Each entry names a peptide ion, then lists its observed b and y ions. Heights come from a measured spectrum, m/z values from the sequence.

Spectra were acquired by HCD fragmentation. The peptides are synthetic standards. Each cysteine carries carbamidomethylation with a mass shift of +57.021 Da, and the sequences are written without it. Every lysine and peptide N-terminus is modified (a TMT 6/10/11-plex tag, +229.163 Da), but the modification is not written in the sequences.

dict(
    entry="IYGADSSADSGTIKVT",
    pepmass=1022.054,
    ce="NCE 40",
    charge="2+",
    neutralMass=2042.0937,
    peak_list={
    343.254: (100, "b1"),
    506.318: (45, "b2"),
    563.339: (34, "b3"),
    576.392: (44, "y3"),
    634.376: (21, "b4"),
    689.476: (16, "y4"),
    749.403: (78, "b5"),
    790.524: (6, "y5"),
    836.435: (16, "b6"),
    847.545: (10, "y6"),
    912.991: (21, "b14++"),
    923.467: (17, "b7"),
    934.577: (29, "y7"),
    962.525: (5, "b15++"),
    994.504: (8, "b8"),
    1049.604: (9, "y8"),
    1109.531: (46, "b9"),
    1120.641: (6, "y9"),
    1196.563: (9, "b10"),
    1207.673: (5, "y10"),
    1253.585: (10, "b11"),
    1294.705: (11, "y11"),
    1354.632: (13, "b12"),
    1409.732: (3, "y12"),
    1467.716: (6, "b13"),
    1480.769: (1, "y13"),
    1537.791: (4, "y14"),
    1700.854: (3, "y15")
}
)

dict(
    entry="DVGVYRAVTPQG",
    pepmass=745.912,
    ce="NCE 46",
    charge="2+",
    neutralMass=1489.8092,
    peak_list={
    204.098: (20, "y2"),
    301.151: (49, "y3"),
    345.197: (100, "b1"),
    444.266: (25, "b2"),
    460.264: (18, "b6++"),
    495.782: (3, "b7++"),
    501.287: (89, "b3"),
    545.316: (1, "b8++"),
    600.355: (86, "b4"),
    728.405: (4, "y7"),
    763.419: (23, "b5"),
    891.468: (3, "y8"),
    919.520: (2, "b6"),
    990.537: (3, "y9"),
    1047.558: (4, "y10"),
    1146.627: (11, "y11")
}
)

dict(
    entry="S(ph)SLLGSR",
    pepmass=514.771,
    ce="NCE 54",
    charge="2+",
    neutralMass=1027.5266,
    peak_list={
    175.119: (100, "y1"),
    262.151: (11, "y2"),
    319.172: (23, "y3"),
    397.169: (9, "b1"),
    432.257: (25, "y4"),
    484.201: (5, "b2"),
    545.341: (8, "y5"),
    597.285: (5, "b3"),
    632.373: (11, "y6")
}
)

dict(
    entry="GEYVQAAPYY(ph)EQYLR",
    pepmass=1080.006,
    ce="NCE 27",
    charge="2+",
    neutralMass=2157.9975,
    peak_list={
    175.119: (26, "y1"),
    287.192: (8, "b1"),
    288.203: (8, "y2"),
    416.234: (34, "b2"),
    451.266: (7, "y3"),
    579.298: (42, "b3"),
    678.366: (61, "b4"),
    708.367: (3, "y5"),
    806.425: (45, "b5"),
    877.462: (57, "b6"),
    936.914: (3, "y14++"),
    948.499: (100, "b7"),
    951.397: (6, "y6"),
    1114.460: (3, "y7"),
    1208.615: (3, "b9"),
    1211.513: (77, "y8"),
    1282.550: (30, "y9"),
    1353.588: (22, "y10"),
    1451.645: (3, "b10"),
    1481.646: (6, "y11"),
    1580.714: (16, "y12"),
    1708.746: (3, "b12"),
    1743.778: (7, "y13"),
    1872.820: (2, "y14"),
    1984.893: (5, "b14")
}
)

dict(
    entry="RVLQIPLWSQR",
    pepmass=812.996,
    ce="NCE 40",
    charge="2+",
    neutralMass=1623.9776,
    peak_list={
    175.119: (100, "y1"),
    303.178: (13, "y2"),
    386.271: (39, "b1"),
    390.210: (14, "y3"),
    420.287: (21, "b5++"),
    468.813: (39, "b6++"),
    485.340: (7, "b2"),
    525.355: (27, "b7++"),
    576.289: (12, "y4"),
    598.424: (16, "b3"),
    618.395: (7, "b8++"),
    661.911: (5, "b9++"),
    689.373: (5, "y5"),
    725.940: (8, "b10++"),
    726.482: (40, "b4"),
    786.426: (54, "y6"),
    839.566: (26, "b5"),
    899.510: (16, "y7"),
    936.619: (5, "b6"),
    1027.568: (16, "y8"),
    1049.703: (31, "b7"),
    1140.652: (34, "y9"),
    1235.783: (6, "b8"),
    1239.721: (41, "y10"),
    1322.815: (4, "b9")
}
)

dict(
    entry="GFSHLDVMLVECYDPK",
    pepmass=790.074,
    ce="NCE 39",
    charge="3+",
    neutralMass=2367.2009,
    peak_list={
    329.679: (15, "b4++"),
    376.276: (10, "y1"),
    386.221: (6, "b5++"),
    434.260: (2, "b2"),
    443.735: (100, "b6++"),
    473.328: (70, "y2"),
    493.269: (44, "b7++"),
    521.292: (6, "b3"),
    558.789: (11, "b8++"),
    588.355: (3, "y3"),
    615.331: (3, "b9++"),
    658.351: (7, "b4"),
    751.419: (1, "y4"),
    771.435: (1, "b5"),
    886.462: (5, "b6"),
    911.449: (2, "y5"),
    985.530: (2, "b7"),
    1040.492: (2, "y6"),
    1116.571: (2, "b8"),
    1139.560: (1, "y7")
}
)

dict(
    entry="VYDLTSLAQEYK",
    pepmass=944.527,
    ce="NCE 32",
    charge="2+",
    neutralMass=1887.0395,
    peak_list={
    329.239: (52, "b1"),
    376.276: (35, "y1"),
    492.302: (21, "b2"),
    539.339: (40, "y2"),
    607.329: (100, "b3"),
    668.382: (22, "y3"),
    720.413: (27, "b4"),
    780.411: (1, "y11++"),
    796.440: (26, "y4"),
    821.461: (25, "b5"),
    867.477: (42, "y5"),
    908.493: (23, "b6"),
    980.561: (16, "y6"),
    1021.577: (21, "b7"),
    1067.593: (26, "y7"),
    1092.614: (25, "b8"),
    1168.641: (29, "y8"),
    1220.672: (13, "b9"),
    1281.725: (47, "y9"),
    1349.715: (19, "b10"),
    1396.752: (17, "y10"),
    1512.778: (8, "b11"),
    1559.815: (33, "y11")
}
)

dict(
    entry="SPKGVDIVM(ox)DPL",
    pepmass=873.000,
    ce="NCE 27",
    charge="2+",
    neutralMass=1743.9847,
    peak_list={
    229.155: (15, "y2"),
    317.202: (4, "b1"),
    344.182: (4, "y3"),
    491.217: (2, "y4"),
    521.818: (14, "b6++"),
    578.361: (5, "b7++"),
    627.895: (11, "b8++"),
    701.412: (12, "b9++"),
    703.370: (2, "y6"),
    758.926: (100, "b10++"),
    771.513: (1, "b3"),
    807.452: (4, "b11++"),
    927.603: (2, "b5"),
    1042.630: (3, "b6"),
    1155.714: (2, "b7"),
    1254.782: (4, "b8"),
    1401.818: (2, "b9"),
    1516.844: (2, "b10")
}
)

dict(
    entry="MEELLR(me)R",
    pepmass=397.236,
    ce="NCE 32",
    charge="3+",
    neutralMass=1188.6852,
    peak_list={
    175.119: (94, "y1"),
    229.664: (5, "y3++"),
    286.206: (91, "y4++"),
    345.236: (3, "y2"),
    350.727: (43, "y5++"),
    361.211: (34, "b1"),
    415.248: (15, "y6++"),
    490.253: (80, "b2"),
    619.296: (100, "b3"),
    732.380: (30, "b4"),
    845.464: (9, "b5")
}
)